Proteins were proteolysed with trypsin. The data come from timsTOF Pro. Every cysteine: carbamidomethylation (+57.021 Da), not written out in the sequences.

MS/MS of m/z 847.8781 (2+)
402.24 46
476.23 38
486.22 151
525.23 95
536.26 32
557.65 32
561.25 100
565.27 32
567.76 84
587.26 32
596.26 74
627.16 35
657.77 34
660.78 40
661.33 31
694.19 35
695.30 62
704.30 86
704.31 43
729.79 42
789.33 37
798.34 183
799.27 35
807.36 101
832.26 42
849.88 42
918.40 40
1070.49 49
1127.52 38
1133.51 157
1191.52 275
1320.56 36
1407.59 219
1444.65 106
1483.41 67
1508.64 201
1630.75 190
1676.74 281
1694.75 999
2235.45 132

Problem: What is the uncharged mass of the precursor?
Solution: 1693.742 Da, from (m/z − 1.00728) × 2.

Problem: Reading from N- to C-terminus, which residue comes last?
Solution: Arginine, R.

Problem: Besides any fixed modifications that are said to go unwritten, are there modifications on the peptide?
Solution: Yes (oxidation on M10).

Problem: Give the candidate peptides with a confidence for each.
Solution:
1. VSTSEGPTEM(ox)EENLR: high

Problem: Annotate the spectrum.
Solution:
y3 402.24
b5-H2O 486.22
b6 561.25
y9++ 567.76
y10-H2O++ 587.26
y10++ 596.26
y11++ 660.78
y12-H2O++ 695.30
y12++ 704.30
y14++ 798.34
y6 807.36
y7-H2O 918.40
y10-CH4SO 1127.52
y10 1191.52
y11 1320.56
y12 1407.59
y13-CH4SO 1444.65
y13 1508.64
precursor 1694.75